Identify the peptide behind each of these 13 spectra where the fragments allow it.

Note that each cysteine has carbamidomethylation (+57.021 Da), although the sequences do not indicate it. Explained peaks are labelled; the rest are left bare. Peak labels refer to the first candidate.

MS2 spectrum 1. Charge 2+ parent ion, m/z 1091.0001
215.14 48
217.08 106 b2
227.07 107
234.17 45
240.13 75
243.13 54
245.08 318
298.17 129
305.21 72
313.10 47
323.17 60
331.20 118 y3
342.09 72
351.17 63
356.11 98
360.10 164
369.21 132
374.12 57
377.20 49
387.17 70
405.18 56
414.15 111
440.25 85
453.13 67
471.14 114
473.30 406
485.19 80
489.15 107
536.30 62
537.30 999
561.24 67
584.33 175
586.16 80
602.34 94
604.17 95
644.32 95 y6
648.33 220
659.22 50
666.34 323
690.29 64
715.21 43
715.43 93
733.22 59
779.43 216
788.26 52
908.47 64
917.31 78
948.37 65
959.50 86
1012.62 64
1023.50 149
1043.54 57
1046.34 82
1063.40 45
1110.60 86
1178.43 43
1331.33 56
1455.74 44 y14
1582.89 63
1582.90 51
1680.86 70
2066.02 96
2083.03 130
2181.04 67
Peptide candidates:
  ESTQLS[Phospho]PADLTEGKPTDPSK - 45%
  DLPAQRGEESSEEEEKGYK - 10%
  EST[Phospho]QLSPADLTEGKPTDPSK - 10%
Measured neutral mass: 2179.986 Da

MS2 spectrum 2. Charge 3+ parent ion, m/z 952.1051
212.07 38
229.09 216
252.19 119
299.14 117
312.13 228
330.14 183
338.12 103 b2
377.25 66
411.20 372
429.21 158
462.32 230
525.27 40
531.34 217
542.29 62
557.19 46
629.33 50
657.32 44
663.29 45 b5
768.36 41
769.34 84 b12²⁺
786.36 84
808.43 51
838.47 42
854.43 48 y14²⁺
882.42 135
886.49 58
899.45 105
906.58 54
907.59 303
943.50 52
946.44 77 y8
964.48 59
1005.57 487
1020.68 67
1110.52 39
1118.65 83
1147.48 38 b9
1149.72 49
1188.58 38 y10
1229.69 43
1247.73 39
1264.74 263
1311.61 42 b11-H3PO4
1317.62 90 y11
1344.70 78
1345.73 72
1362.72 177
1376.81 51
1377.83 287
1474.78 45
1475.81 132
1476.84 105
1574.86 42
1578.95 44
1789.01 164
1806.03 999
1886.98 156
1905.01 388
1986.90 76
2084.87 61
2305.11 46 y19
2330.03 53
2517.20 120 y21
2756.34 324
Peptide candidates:
  RT[Phospho]PDLPEEEYVKEEIQENEEAVK - 90%
Calculated mass: 2853.2957 Da
Precursor error: -0.8 ppm
Protein's organism: Homo sapiens
Measured neutral mass: 2853.293 Da

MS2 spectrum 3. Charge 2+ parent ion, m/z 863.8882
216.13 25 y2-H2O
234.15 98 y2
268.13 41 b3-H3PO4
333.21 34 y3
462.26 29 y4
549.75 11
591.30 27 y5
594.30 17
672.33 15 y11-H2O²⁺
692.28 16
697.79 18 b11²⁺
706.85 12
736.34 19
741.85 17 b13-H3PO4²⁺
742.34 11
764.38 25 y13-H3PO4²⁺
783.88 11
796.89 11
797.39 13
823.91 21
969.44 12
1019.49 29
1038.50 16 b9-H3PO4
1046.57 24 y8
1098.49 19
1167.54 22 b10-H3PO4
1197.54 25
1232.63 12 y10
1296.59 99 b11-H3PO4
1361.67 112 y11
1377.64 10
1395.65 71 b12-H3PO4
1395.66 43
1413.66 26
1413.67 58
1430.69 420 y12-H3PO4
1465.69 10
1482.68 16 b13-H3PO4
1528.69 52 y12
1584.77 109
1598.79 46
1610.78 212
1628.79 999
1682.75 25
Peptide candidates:
  TPS[Phospho]EADRWLEEVSK - 98%
Calculated mass: 1725.7611 Da
Precursor error: +0.4 ppm
Protein's organism: Homo sapiens
Measured neutral mass: 1725.762 Da

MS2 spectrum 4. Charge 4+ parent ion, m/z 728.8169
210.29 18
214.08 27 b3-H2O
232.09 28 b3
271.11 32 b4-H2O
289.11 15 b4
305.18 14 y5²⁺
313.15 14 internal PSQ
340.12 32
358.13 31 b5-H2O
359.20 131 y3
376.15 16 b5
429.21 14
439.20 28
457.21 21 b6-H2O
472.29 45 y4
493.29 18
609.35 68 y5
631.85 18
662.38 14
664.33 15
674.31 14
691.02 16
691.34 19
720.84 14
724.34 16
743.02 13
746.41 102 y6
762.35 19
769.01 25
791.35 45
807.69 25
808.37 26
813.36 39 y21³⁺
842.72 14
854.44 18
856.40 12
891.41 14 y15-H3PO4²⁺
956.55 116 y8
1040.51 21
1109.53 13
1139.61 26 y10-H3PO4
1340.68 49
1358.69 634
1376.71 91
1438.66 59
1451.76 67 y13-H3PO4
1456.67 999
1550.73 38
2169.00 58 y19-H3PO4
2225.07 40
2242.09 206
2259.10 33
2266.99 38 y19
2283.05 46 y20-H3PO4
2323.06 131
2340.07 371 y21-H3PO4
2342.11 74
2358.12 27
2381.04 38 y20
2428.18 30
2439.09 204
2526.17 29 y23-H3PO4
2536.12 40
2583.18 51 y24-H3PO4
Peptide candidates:
  SGSGSVGNGSSRYS[Phospho]PSQNS[Phospho]PIHHIPSR - 75%
  SGSGSVGNGS[Phospho]SRYSPSQNS[Phospho]PIHHIPSR - 5%
  SGSGSVGNGSSRYS[Phospho]PS[Phospho]QNSPIHHIPSR - 5%
The fragments leave the site open.
Protein's organism: Homo sapiens
Measured neutral mass: 2911.238 Da

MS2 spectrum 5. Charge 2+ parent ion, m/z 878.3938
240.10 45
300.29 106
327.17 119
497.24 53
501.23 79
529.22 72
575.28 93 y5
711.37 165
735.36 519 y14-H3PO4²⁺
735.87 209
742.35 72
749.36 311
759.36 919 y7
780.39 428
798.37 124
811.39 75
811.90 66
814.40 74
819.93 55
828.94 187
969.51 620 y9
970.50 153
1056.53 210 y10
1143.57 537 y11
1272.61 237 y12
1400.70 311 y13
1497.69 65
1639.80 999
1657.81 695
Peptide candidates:
  TSS[Phospho]KESSPIPSPTSDR - 75%
  T[Phospho]SSKESSPIPSPTSDR - 15%
  TS[Phospho]SKESSPIPSPTSDR - 10%
The fragments leave the site open.
Protein's organism: Homo sapiens
Measured neutral mass: 1754.773 Da

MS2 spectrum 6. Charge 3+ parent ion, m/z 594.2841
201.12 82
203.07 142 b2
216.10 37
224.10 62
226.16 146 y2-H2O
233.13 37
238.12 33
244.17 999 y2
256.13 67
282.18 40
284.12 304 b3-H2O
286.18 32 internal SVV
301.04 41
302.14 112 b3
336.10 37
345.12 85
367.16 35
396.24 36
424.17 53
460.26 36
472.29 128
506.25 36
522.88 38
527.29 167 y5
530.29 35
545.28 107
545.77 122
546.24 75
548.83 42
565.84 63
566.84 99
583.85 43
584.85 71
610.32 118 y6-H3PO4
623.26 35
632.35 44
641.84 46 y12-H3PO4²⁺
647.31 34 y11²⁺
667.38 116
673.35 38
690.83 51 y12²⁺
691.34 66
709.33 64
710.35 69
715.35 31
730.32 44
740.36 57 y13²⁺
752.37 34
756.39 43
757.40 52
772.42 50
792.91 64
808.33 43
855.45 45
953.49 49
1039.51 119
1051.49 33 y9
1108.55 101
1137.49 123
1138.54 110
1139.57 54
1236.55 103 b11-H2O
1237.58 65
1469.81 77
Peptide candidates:
  DSVVSLESQKT[Phospho]PADPK - 90%
  DSVVSLES[Phospho]QKTPADPK - 10%
The fragments leave the site open.
Calculated mass: 1779.8292 Da
Precursor error: +0.7 ppm
Protein's organism: Homo sapiens
Measured neutral mass: 1779.830 Da

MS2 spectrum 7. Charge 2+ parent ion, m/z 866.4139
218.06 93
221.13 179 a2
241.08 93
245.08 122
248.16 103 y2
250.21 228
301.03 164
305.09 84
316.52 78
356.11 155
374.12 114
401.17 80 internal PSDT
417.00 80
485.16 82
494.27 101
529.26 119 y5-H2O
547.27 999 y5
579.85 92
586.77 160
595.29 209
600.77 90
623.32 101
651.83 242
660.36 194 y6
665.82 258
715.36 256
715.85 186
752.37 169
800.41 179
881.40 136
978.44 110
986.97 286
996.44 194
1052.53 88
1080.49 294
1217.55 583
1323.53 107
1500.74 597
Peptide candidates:
  TFNTS[Phospho]TGGLLLPSDTK - 25%
  TFNTST[Phospho]GGLLLPSDTK - 20%
  TFNT[Phospho]STGGLLLPSDTK - 10%
  T[Phospho]FNTSTGGLLLPSDTK - 5%
The fragments leave the site open.
Measured neutral mass: 1730.813 Da

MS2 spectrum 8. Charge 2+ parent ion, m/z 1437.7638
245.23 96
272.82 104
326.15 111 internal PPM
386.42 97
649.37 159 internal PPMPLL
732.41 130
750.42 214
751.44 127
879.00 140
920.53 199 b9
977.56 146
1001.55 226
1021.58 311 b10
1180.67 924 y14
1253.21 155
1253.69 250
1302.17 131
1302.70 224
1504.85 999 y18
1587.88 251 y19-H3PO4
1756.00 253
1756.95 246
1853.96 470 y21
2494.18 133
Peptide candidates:
  AVTPPMPLLTPAT[Phospho]PGGLPPAAAVAAAAATAK - 60%
Measured neutral mass: 2873.513 Da

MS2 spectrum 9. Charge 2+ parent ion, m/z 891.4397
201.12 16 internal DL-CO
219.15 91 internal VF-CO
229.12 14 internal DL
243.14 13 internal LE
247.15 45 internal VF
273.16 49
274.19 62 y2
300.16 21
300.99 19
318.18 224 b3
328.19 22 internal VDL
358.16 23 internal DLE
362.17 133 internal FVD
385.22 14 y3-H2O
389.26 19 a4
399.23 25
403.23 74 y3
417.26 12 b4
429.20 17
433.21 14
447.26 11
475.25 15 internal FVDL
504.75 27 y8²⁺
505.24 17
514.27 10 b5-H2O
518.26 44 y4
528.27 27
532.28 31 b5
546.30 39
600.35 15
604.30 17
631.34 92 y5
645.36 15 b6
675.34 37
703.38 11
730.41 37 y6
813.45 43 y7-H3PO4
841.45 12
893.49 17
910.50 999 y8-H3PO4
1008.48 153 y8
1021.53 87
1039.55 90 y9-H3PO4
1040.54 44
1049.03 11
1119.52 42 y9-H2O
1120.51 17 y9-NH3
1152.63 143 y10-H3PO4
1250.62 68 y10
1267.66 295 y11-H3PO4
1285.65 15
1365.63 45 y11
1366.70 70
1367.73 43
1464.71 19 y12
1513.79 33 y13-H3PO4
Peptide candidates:
  AVFVDLEPT[Phospho]VIDEVR - 99%
Calculated mass: 1780.8648 Da
Precursor error: +0.0 ppm
Measured neutral mass: 1780.865 Da

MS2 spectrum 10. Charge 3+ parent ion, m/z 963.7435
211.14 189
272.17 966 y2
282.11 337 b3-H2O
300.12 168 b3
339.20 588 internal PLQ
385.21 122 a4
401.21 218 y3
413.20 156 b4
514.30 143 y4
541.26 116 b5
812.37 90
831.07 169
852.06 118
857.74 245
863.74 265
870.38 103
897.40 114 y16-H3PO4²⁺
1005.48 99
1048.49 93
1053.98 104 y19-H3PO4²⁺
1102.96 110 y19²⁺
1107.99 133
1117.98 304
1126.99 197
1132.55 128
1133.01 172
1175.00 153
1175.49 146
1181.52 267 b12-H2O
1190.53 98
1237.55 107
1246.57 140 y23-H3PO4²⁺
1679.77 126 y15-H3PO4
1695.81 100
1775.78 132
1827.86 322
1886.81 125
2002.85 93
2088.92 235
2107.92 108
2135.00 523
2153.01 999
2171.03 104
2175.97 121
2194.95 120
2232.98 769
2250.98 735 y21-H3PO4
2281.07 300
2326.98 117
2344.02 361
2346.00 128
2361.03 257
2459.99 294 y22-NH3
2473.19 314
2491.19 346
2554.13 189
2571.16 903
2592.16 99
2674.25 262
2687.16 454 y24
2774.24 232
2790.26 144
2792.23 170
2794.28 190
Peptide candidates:
  DSPLQGSGQQNSQAGQRNSTS[Phospho]S[Phospho]IEPR - 15%
  DSPLQGSGQQNSQAGQRNS[Phospho]TS[Phospho]SIEPR - 15%
  DSPLQGSGQQNSQAGQRNST[Phospho]S[Phospho]SIEPR - 15%
  DSPLQGSGQQNSQAGQRNS[Phospho]TSS[Phospho]IEPR - 10%
The fragments leave the site open.
Measured neutral mass: 2888.209 Da

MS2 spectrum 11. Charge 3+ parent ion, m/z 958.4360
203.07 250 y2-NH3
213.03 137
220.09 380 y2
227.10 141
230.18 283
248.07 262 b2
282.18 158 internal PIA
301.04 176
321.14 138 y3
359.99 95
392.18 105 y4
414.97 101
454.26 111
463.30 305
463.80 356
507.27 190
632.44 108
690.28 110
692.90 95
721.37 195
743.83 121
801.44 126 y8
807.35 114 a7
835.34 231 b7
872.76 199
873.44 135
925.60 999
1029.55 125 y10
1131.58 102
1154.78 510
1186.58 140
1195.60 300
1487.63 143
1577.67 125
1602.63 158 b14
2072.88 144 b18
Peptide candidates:
  SCYSSLHPTSSS[Phospho]IDLELDKPIAATSN - 25%
  SCYSSLHPTSS[Phospho]SIDLELDKPIAATSN - 25%
  SCYSSLHPTS[Phospho]SSIDLELDKPIAATSN - 25%
  SCYSSLHPT[Phospho]SSSIDLELDKPIAATSN - 15%
The fragments leave the site open.
Protein's organism: Homo sapiens
Measured neutral mass: 2872.286 Da

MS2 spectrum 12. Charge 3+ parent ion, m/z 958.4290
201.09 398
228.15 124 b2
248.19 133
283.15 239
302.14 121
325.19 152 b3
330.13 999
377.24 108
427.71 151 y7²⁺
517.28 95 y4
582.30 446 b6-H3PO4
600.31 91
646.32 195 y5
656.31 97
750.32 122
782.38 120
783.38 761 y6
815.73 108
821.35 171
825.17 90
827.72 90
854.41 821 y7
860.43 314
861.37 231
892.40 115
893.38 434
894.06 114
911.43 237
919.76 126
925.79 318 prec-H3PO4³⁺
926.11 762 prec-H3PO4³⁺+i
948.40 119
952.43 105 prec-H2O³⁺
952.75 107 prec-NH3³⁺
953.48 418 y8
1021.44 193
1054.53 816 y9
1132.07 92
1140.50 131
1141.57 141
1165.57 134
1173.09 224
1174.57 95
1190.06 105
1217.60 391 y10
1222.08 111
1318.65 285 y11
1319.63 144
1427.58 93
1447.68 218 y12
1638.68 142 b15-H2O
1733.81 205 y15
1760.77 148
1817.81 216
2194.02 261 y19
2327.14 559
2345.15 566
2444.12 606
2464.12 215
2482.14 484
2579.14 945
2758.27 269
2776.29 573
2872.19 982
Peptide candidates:
  RAPSTS[Phospho]PSFEGTQETYTVAHEENVR - 40%
  RAPSTSPS[Phospho]FEGTQETYTVAHEENVR - 35%
  RAPS[Phospho]TSPSFEGTQETYTVAHEENVR - 10%
  RAPST[Phospho]SPSFEGTQETYTVAHEENVR - 10%
The fragments leave the site open.
Protein's organism: Homo sapiens
Measured neutral mass: 2872.265 Da

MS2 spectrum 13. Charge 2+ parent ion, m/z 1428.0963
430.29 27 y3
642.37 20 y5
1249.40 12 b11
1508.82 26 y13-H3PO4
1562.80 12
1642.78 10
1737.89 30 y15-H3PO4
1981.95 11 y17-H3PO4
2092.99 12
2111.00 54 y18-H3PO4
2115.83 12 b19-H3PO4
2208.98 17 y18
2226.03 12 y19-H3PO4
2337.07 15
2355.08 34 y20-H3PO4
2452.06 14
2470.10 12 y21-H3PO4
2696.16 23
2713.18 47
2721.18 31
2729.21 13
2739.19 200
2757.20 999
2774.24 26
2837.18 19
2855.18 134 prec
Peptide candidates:
  TGEDEDEEDNDALLKENES[Phospho]PDVRR - 90%
Calculated mass: 2854.1778 Da
Precursor error: +0.1 ppm
Protein's organism: Homo sapiens
Measured neutral mass: 2854.178 Da

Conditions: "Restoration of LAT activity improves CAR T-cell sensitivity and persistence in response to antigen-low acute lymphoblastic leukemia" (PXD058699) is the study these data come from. The sample derives from Homo sapiens. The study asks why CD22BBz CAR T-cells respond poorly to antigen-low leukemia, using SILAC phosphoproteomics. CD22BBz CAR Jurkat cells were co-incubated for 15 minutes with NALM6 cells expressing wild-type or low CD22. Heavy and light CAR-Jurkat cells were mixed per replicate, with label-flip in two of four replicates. Digestion: trypsin. Instrument for these spectra: Q Exactive HF-X. Fragment m/z values are singly charged equivalents where a charge could be assigned, and as recorded otherwise.